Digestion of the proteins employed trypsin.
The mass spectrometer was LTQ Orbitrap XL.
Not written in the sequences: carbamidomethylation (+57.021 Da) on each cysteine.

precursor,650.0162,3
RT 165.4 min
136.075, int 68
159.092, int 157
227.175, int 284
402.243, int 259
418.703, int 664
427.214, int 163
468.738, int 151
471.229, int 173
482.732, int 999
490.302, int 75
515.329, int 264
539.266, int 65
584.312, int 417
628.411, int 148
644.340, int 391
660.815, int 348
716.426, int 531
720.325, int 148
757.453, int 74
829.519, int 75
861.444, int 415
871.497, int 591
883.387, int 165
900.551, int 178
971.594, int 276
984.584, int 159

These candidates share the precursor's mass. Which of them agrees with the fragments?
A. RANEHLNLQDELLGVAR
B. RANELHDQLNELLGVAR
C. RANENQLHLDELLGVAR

B, namely RANELHDQLNELLGVAR.

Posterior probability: 99%
Annotation: {"482.732": "b8^2+", "418.703": "b7^2+", "871.497": "y8", "584.312": "b5", "644.340": "p-NH3^3+", "660.815": "b11^2+", "227.175": "internal LL", "515.329": "y5", "402.243": "y4", "471.229": "b4", "984.584": "y9", "628.411": "y6", "757.453": "y7"}